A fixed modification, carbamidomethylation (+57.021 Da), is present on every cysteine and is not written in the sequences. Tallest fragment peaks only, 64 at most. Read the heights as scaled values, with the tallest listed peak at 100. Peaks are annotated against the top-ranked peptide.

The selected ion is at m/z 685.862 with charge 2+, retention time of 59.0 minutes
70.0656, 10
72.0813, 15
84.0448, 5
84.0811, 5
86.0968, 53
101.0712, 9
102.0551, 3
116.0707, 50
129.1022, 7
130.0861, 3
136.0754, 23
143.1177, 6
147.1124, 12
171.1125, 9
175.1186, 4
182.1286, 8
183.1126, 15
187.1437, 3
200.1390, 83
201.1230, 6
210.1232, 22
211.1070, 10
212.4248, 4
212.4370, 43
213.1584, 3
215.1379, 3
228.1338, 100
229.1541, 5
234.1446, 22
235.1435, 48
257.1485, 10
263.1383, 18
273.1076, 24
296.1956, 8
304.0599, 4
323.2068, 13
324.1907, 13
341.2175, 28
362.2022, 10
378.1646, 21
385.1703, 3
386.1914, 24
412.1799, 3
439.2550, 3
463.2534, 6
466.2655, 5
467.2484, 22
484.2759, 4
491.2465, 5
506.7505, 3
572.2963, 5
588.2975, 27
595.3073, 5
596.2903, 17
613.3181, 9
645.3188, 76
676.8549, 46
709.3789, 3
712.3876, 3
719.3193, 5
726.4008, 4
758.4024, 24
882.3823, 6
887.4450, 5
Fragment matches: {"b2": 228.1338, "a2": 200.1390, "y6": 645.3188, "imm(L/I)": 86.0968, "parent-H2O 2+": 676.8549, "b3": 341.2175, "y5": 588.2975, "int. E(+14.02)E": 273.1076, "y7": 758.4024, "int. IE(+14.02)E": 386.1914, "b4-NH3": 467.2484, "b2-H2O": 210.1232, "y2": 234.1446, "b5-NH3": 596.2903, "imm(V)": 72.0813, "b3-NH3": 324.1907, "b3-H2O": 323.2068, "y1": 147.1124, "int. IE(+14.02)": 257.1485, "b2-NH3": 211.1070, "imm(P)": 70.0656, "y3": 362.2022, "a1": 101.0712, "b5": 613.3181, "int. LG": 171.1125, "y1-H2O": 129.1022, "int. LG-CO": 143.1177, "imm(E-H2O)": 84.0448, "int. IE(+14.02)-CO": 229.1541, "y8": 887.4450, "b5-H2O": 595.3073, "b4-H2O": 466.2655, "y4": 491.2465, "imm(K-NH3)": 84.0811, "y10 2+": 572.2963, "b6": 726.4008, "b4": 484.2759, "int. VI": 213.1584, "b6-NH3": 709.3789, "y9-H2O 2+": 506.7505, "imm(E)": 102.0551, "int. GPEQ": 412.1799, "y1-NH3": 130.0861}
Candidate: QVIE(+14.02)ELGPEQSK
Probability: 0.90
Other candidates: -
Modifications: methylation on E4
Calculated monoisotopic mass: 1369.7089 Da
Intensity explained: 73%
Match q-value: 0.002
Species: Cryptococcus neoformans

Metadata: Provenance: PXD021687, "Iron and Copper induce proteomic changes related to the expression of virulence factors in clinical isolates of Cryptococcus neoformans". The sample material stems from Cryptococcus neoformans VNI. Recorded for this sample: strain: clinical isolate 2807 (VNI); material: cytoplasmic protein extract of yeast cells; medium: minimal medium. Proteolytic enzyme: trypsin. Spectrometer: Q Exactive HF.